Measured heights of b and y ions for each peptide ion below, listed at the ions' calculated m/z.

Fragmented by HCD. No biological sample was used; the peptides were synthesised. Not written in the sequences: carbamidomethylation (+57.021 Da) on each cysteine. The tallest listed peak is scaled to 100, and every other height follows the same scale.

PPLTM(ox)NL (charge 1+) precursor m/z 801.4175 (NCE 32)
195.11	34	b2
246.14	19	y2
308.20	91	b3
393.18	24	y3
409.24	88	b4
494.23	39	y4
556.28	40	b5
607.31	45	y5
670.32	12	b6
704.36	100	y6

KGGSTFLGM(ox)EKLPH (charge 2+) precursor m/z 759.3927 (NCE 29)
156.08	25	y1
253.13	100	y2
366.21	8	y3
431.22	3	b5
494.31	3	y4
578.29	4	b6
633.33	7	b12²⁺
666.83	3	y12²⁺
681.86	7	b13²⁺
691.38	10	b7
695.35	6	y13²⁺
748.40	1	b8
827.41	6	y7
895.43	1	b9
940.49	4	y8
1024.48	4	b10
1087.56	1	y9
1152.57	7	b11
1265.66	25	b12

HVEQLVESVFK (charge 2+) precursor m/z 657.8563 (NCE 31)
147.11	25	y1
237.13	93	b2
294.18	52	y2
304.16	2	b5²⁺
353.70	12	b6²⁺
366.18	9	b3
393.25	8	y3
418.22	4	b7²⁺
461.74	4	b8²⁺
480.28	22	y4
494.24	13	b4
607.32	27	b5
609.32	17	y5
706.39	22	b6
708.39	15	y6
821.48	11	y7
835.43	18	b7
922.46	19	b8
949.54	14	y8
1021.53	10	b9
1078.58	100	y9
1168.60	7	b10
1177.65	36	y10

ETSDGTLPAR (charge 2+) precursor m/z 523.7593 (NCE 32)
175.12	16	y1
231.10	10	b2
246.16	5	y2
343.21	100	y3
456.29	41	y4
557.34	22	y5
614.36	74	y6
729.39	34	y7
816.42	70	y8
917.47	4	y9

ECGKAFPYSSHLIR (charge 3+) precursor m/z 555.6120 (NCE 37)
175.12	35	y1
269.68	29	y4²⁺
288.20	18	y2
290.08	6	b2
313.19	11	y5²⁺
347.10	1	b3
356.71	2	y6²⁺
401.29	47	y3
438.24	7	y7²⁺
475.20	2	b4
486.77	42	y8²⁺
538.35	32	y4
546.23	8	b5
560.30	5	y9²⁺
625.38	41	y5
693.30	13	b6
712.41	100	y6
875.47	58	y7
972.53	74	y8
1119.59	11	y9
1190.63	8	y10

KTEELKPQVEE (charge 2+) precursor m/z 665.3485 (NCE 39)
148.06	24	y1
230.15	18	b2
277.10	9	y2
359.19	9	b3
376.17	9	y3
488.24	12	b4
504.23	6	y4
601.28	100	y5
842.46	6	y7
954.53	6	b8
971.50	6	y8
1100.55	6	y9
1201.59	6	y10

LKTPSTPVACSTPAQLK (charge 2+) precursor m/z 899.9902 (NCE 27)
147.11	3	y1
242.19	51	b2
260.20	10	y2
343.23	57	b3
388.26	2	y3
527.32	5	b5
556.35	26	y5
586.31	14	y11²⁺
628.37	21	b6
636.83	2	y12²⁺
657.39	2	y6
728.88	100	y14²⁺
744.43	7	y7
770.40	28	b15²⁺
779.40	93	y15²⁺
824.49	2	b8
826.94	6	b16²⁺
843.45	9	y16²⁺
895.52	3	b9
904.46	11	y8
975.49	15	y9
1074.56	2	y10
1171.61	80	y11
1243.64	8	b12
1272.66	11	y12
1359.69	3	y13
1411.72	3	b14
1456.75	59	y14
1539.78	3	b15
1557.79	13	y15